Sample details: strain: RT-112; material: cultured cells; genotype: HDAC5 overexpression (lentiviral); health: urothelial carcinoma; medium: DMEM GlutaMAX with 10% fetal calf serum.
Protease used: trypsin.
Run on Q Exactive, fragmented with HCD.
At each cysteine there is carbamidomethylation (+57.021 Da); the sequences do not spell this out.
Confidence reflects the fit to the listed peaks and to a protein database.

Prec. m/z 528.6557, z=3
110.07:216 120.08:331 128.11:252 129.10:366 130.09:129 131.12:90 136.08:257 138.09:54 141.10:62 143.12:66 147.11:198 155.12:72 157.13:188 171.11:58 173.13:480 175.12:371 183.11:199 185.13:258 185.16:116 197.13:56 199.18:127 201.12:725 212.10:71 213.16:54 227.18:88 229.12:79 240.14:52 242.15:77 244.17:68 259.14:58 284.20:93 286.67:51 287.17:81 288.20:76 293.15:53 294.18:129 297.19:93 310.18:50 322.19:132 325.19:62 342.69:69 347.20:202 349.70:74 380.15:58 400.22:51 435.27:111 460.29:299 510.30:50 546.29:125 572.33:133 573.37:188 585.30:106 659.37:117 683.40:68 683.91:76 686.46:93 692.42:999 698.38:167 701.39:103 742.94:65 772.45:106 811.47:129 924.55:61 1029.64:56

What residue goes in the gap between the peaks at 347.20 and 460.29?
Gap 113.09: leucine or isoleucine (L/I), residue mass 113.08.

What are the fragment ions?
a2 at 173.13 | y1 at 175.12 | b2-H2O at 183.11 | int. II-CO at 199.18 | b2 at 201.12 | int. II at 227.18 | y2-NH3 at 259.14 | y3 at 347.20 | y4 at 460.29 | int. PTRTE at 585.30 | y12-NH3²⁺ at 683.91 | y6 at 686.46 | y12²⁺ at 692.42 | int. PTRTEI at 698.38 | y13²⁺ at 742.94 | y9 at 1029.64

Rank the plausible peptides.
VTPTRTEIIILATR (confidence 99%)
Probably mixed in: ALVLIGNVEK/2 at m/z 528.33, with y1 at 147.11 | b2 at 185.13 | b3 at 284.20 | y5 at 546.29 | y6 at 659.37 | y7 at 772.45